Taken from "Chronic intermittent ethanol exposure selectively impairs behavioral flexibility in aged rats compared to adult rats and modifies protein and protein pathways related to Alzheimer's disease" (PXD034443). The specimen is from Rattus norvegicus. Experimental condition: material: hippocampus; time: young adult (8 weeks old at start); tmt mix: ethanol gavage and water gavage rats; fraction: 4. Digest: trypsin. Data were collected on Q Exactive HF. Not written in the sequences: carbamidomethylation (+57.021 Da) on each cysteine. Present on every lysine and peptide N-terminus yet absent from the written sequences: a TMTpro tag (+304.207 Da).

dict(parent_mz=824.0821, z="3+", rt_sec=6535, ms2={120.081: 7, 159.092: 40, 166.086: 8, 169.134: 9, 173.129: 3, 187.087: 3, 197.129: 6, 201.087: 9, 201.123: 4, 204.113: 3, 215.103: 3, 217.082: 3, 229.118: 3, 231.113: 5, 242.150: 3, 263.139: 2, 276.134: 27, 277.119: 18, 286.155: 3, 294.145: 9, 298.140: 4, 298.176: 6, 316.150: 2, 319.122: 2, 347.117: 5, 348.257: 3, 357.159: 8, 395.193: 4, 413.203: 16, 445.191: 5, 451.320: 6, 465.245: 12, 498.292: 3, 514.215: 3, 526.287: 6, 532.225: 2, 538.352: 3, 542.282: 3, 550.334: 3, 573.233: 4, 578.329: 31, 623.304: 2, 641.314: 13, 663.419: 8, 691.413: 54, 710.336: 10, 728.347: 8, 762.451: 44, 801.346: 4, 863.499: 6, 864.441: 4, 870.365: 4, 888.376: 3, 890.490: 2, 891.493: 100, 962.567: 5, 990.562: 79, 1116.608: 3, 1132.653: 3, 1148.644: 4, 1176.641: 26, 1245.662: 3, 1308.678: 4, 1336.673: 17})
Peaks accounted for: 120.081: imm(F), 159.092: imm(W), 166.086: y_1, 169.134: PV-CO internal, 173.129: VT-CO internal, 197.129: PV internal, 201.087: AE internal, 201.123: VT internal, 217.082: TD internal, 229.118: EV internal, 242.150: IQ internal, 276.134: y_2-H2O, 277.119: y_2-NH3, 286.155: VW internal, 294.145: y_2, 298.140: VTD-H2O internal, 298.176: PVT internal, 316.150: VTD internal, 319.122: WC-CO internal, 347.117: WC internal, 357.159: CPV internal, 413.203: PVTD internal, 445.191: TDLD internal, 465.245: b_1, 526.287: PVTDL internal, 550.334: a_2, 578.329: b_2, 641.314: PVTDLD internal, 663.419: a_3, 691.413: b_3, 762.451: b_4, 863.499: a_5, 891.493: b_5, 962.567: a_6, 990.562: b_6, 1148.644: a_7, 1176.641: b_7, 1308.678: a_8, 1336.673: b_8
Ranked matches:
- CLIAEVWCPVTDLDSIQF, 99%
Molecular formula: C105[13C]7H173N23[15N]2O33S2 | From protein: V-type proton ATPase 116 kDa subunit a 1 (Atp6v0a1, P25286) | Position in protein: 318-335 | Taxon: Rattus norvegicus | Precursor neutral mass: 2469.224 Da